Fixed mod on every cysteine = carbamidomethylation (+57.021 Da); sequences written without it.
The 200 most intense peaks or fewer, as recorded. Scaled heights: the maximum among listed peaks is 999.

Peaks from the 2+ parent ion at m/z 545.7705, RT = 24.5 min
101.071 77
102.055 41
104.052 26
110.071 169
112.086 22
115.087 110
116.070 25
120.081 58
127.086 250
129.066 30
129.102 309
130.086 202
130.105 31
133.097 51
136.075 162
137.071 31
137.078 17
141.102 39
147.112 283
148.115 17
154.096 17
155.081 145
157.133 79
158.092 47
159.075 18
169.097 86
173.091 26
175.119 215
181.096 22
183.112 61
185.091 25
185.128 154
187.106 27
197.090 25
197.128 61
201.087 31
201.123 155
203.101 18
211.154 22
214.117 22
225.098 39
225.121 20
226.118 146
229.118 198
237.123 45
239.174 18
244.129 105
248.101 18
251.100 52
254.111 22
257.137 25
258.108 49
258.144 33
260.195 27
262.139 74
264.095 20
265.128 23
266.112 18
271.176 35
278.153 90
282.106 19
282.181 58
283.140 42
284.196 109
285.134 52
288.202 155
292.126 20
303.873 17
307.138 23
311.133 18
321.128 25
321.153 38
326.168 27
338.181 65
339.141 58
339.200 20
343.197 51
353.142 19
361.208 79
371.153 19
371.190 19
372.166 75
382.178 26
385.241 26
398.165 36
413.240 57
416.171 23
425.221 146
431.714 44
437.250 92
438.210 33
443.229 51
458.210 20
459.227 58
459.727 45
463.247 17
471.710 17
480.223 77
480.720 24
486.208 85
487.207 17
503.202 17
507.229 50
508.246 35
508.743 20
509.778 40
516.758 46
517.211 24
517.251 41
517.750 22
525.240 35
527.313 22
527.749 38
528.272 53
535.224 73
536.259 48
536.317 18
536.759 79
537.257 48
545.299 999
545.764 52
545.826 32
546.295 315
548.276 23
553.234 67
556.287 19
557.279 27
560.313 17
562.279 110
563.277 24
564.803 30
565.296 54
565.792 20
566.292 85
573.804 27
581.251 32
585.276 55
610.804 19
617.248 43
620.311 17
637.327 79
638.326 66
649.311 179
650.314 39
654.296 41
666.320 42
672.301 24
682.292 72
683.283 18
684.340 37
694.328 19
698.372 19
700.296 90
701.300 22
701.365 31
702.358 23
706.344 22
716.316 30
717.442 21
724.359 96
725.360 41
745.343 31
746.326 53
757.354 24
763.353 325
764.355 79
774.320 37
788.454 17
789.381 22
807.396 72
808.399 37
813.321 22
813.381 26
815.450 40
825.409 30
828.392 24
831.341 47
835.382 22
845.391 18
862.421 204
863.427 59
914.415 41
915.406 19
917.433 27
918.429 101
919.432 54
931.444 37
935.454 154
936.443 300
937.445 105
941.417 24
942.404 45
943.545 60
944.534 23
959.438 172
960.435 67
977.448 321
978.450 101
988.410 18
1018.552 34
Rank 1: LS(+27.99)VNSHFMK
ID confidence: 0.85
Modified residues: formylation on S2
Precursor error: -1.2 ppm
Bond coverage: 8 of 8
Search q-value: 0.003
Protein's organism: Homo sapiens
Neutral mass: 1089.526 Da
Order not fixed by the main ion series: none
Peak assignments: {"147.112": "y1+", "278.153": "y2+", "425.221": "y3+", "562.279": "y4+", "649.311": "y5+", "763.353": "y6+", "382.178": "y6++", "862.421": "y7+", "431.714": "y7++", "977.448": "y8+", "229.118": "b2+", "666.320": "b6+", "813.381": "b7+", "129.102": "y1-H2O+", "130.086": "y1-NH3+", "745.343": "y6-H2O+", "746.326": "y6-NH3+", "845.391": "y7-NH3+", "959.438": "y8-H2O+", "480.223": "y8-H2O++", "201.123": "a2+", "638.326": "a6+", "536.759": "parent-H2O++", "321.128": "internal-NSH-H2O", "339.141": "internal-NSH", "372.166": "internal-SHF", "416.171": "internal-HFM", "438.210": "internal-VNSH", "486.208": "internal-NSHF", "104.052": "Imm-M", "110.071": "Imm-H", "120.081": "Imm-F", "130.105": "y1-H2O+ isotope", "148.115": "y1+ isotope", "480.720": "y8-H2O++ isotope", "487.207": "internal-NSHF isotope", "537.257": "parent-H2O++ isotope", "563.277": "y4+ isotope", "650.314": "y5+ isotope", "764.355": "y6+ isotope", "863.427": "y7+ isotope", "960.435": "y8-H2O+ isotope", "978.450": "y8+ isotope"}

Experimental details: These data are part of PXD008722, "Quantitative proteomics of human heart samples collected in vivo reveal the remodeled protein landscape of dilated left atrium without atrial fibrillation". The specimen is from Homo sapiens. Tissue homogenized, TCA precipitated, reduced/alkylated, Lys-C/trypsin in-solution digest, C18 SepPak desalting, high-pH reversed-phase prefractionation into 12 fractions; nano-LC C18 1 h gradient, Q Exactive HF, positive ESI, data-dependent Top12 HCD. Conditions of this sample: material: right atrium biopsy; clinical group: mitral valve regurgitation; fraction: 12. The sample was digested using trypsin. MS2 fragmentation method: HCD.